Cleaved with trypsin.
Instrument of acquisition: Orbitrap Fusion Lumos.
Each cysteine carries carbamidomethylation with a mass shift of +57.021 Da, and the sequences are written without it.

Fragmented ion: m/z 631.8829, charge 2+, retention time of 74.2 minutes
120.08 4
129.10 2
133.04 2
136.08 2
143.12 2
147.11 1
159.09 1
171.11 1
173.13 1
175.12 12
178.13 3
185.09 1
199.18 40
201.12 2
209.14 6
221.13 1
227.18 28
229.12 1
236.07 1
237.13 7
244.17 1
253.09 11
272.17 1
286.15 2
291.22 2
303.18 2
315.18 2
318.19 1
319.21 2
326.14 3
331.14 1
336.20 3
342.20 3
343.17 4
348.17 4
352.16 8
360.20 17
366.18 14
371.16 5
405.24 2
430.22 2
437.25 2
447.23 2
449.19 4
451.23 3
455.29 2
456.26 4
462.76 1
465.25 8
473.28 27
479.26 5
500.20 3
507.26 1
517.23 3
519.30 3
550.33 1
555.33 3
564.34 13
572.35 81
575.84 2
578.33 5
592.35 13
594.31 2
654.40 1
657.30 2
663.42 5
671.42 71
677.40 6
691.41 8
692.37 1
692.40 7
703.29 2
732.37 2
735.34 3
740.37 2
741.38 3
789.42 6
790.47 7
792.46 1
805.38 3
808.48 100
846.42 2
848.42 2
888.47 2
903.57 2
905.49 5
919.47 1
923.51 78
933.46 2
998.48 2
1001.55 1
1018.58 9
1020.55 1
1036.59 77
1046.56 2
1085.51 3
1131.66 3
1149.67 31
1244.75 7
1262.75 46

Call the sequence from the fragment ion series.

For the precursor at m/z 631.8829 in charge state 2+, the neutral mass is 1261.751 Da.

y series, C-terminal residue first, counted from water plus a proton (19.018):
y1 175.12: +156.10 = R
y2 303.18: +128.06 = Q
y3 360.20: +57.02 = G
y4 473.28: +113.08 = L/I
y5 572.35: +99.07 = V
y6 671.42: +99.07 = V
y7 808.48: +137.06 = H
y8 923.51: +115.03 = D
y9 1036.59: +113.08 = L/I
y10 1149.67: +113.08 = L/I
Remaining mass between the last y ion and MH+: 113.09 = L/I

b series, read from the N-terminus, starting from a proton (1.007):
b2 227.18: +226.17 = possibly L/I + L/I
b4 455.29: +228.11 = a gap (could be D + L/I, or E + V, or M + P, in either order)
b5 592.35: +137.06 = H
b6 691.41: +99.06 = V
b7 790.47: +99.06 = V
b8 903.57: +113.10 = L/I
Final b -> MH+ less water: 341.18 = a gap of unknown composition

Matched to LLLDHVVLGQR, 1261.751 Da calc. Caveat: nothing in these steps tells L from I.

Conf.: 0.99
Assigned peaks: [(808.48, "y7"), (572.35, "y5"), (923.51, "y8"), (1036.59, "y9"), (671.42, "y6"), (1262.75, "p"), (199.18, "a2"), (1149.67, "y10"), (227.18, "b2"), (473.28, "y4"), (360.20, "y3"), (366.18, "internal LDH"), (592.35, "b5"), (175.12, "y1"), (253.09, "internal DH"), (1018.58, "y9-H2O"), (352.16, "internal DHV"), (465.25, "internal LDHV"), (691.41, "b6"), (790.47, "b7"), (237.13, "internal HV"), (209.14, "internal HV-CO"), (905.49, "y8-H2O"), (479.26, "internal LLDH"), (663.42, "a6"), (343.17, "y3-NH3"), (456.26, "y4-NH3"), (1131.66, "y10-H2O"), (451.23, "internal DHVV"), (342.20, "internal LLD"), (555.33, "y5-NH3"), (336.20, "internal HVV"), (455.29, "b4"), (143.12, "internal LG-CO"), (201.12, "internal LD-CO"), (903.57, "b8"), (303.18, "y2"), (286.15, "y2-NH3"), (654.40, "y6-NH3"), (171.11, "internal LG"), (229.12, "internal LD")]